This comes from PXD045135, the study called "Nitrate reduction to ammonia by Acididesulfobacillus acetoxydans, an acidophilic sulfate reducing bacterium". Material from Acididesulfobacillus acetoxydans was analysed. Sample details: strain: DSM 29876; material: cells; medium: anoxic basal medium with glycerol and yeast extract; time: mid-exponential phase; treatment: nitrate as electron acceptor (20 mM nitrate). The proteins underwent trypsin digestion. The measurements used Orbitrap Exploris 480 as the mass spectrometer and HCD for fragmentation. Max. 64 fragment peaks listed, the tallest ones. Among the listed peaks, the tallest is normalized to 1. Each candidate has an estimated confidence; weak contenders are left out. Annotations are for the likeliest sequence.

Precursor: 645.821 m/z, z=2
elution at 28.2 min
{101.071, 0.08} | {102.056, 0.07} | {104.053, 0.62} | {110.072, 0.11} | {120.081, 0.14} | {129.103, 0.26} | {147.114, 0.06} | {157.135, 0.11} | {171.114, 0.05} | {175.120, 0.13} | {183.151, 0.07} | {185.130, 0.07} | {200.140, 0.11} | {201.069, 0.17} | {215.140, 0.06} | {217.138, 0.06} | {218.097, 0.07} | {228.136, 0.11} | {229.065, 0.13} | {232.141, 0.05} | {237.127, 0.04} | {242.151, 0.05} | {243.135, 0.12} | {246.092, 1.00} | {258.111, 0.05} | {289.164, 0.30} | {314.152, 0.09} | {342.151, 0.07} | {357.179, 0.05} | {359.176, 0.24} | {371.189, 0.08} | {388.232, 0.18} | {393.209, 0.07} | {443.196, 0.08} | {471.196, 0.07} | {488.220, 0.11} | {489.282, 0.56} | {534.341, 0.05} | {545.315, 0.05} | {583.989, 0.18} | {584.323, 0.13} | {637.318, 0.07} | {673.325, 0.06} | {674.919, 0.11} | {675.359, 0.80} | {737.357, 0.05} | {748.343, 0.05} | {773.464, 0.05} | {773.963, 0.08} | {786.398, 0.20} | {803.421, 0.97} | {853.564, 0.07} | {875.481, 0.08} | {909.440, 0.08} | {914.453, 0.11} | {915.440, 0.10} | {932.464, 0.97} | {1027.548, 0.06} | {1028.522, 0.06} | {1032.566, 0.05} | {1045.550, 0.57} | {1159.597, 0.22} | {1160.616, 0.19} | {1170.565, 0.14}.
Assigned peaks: {"y1": 175.120, "y2": 232.141, "y3": 289.164, "y4": 388.232, "y5": 489.282, "y6": 675.359, "y7": 803.421, "y8": 932.464, "y9": 1045.550, "y10": 1159.597, "b2": 246.092, "b3": 359.176, "b4": 488.220, "y7-NH3": 786.398, "y7-H2O++": 393.209, "y8-H2O": 914.453, "y8-NH3": 915.440, "y9-H2O": 1027.548, "y9-NH3": 1028.522, "b2-NH3": 229.065, "b3-NH3": 342.151, "b4-NH3": 471.196, "a2": 218.097, "NL-CO internal": 200.140, "LE-CO internal": 215.140, "NL internal": 228.136, "LE internal": 243.135, "EQ internal": 258.111, "NLE internal": 357.179, "imm Q": 101.071, "imm E": 102.056, "imm M": 104.053}
Possible identities:
- MNLEQWTVGGR (99%)
Elemental formula: C55H87N17O17S | Bonds covered: 10 of 10 | Precursor neutral mass: 1289.627 Da | Residues the ladder does not order: none